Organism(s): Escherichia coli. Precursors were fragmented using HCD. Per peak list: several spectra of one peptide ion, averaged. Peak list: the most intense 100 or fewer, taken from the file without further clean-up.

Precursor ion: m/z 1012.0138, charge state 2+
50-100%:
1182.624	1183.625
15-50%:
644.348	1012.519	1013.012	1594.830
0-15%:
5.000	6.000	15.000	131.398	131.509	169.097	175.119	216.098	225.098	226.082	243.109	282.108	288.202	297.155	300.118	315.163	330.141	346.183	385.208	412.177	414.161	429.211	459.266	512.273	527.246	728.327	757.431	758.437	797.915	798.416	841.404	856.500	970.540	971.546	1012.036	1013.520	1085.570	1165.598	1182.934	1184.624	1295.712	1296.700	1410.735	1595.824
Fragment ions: 175.119 y1; 346.183 y3; 459.266 y4; 644.348 y6; 757.431 y7; 856.500 y8; 970.540 y9; 1085.570 y10; 1182.624 y11; 1295.712 y12; 1410.735 y13; 1594.830 y15; 797.915 y15++; 315.163 b3; 429.211 b4; 728.327 b7; 841.404 b8; 1165.598 y11-NH3; 169.097 b2-H2O; 297.155 b3-H2O; 216.098 internal SQ; 243.109 internal QN; 282.108 internal PSD-H2O; 300.118 internal PSD; 330.141 internal SQN; 414.161 internal NPSD; 758.437 y7 M+1; 798.416 y15++ M+1; 971.546 y9 M+1; 1183.625 y11 M+1; 1184.624 y11 M+2; 1296.700 y12 M+1; 1595.824 y15 M+1
Match: VSQNPSDIPDNVLGQLGNR (almost certain)
Modifications: none
Matched intensity: 75%
Backbone bonds with an ion: 13 of 18
Source protein: Uncharacterized protein YjgR (yjgR, P39342)
Protein positions: 300-318
Residues whose order the peaks leave open: V1-Q3, P5-S6, G14-Q15, G17-N18